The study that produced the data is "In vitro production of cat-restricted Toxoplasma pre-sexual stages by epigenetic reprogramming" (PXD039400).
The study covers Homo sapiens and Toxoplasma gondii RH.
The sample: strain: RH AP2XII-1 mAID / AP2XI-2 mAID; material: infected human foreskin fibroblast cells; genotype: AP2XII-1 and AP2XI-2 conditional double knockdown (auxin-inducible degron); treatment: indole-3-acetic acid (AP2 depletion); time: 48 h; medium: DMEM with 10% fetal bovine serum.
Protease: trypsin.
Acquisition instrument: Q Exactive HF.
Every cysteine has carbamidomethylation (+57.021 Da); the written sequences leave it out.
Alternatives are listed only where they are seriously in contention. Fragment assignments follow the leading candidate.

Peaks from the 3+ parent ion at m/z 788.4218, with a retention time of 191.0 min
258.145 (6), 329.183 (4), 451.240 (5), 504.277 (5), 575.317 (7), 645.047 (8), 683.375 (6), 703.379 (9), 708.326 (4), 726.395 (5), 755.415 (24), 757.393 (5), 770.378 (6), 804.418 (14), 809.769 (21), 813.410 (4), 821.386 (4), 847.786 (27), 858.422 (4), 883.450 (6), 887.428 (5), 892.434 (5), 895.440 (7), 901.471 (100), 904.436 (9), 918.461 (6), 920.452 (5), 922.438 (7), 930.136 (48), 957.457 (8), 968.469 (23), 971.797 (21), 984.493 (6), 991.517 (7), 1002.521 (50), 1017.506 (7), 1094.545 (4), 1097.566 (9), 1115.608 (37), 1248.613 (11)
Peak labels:
ion	m/z
y5	504.277
y6	575.317
y7	703.379
y8	804.418
y9	901.471
y9²⁺	451.240
y10	1002.521
y11	1115.608
b3	258.145
b4	329.183
b7	708.326
b9	922.438
y9-H2O	883.450
y10-H2O	984.493
b9-H2O	904.436
b10-H2O	1017.506
Sequence: SAVAYDTLTLNVLTPTQAAQSAK [very strong]
Mods: none; Elemental formula: C103H171N27O36; Matched intensity: 50%; Source protein: ATP synthase subunit gamma, mitochondrial (BN1205_023860, B9PGP4); Protein positions: 204-226; Taxon: Toxoplasma gondii; Measured neutral mass: 2362.244 Da; Stretches of unproven order: S1-V3, Y5-T7, L8-T9, L10-V12, A19-K23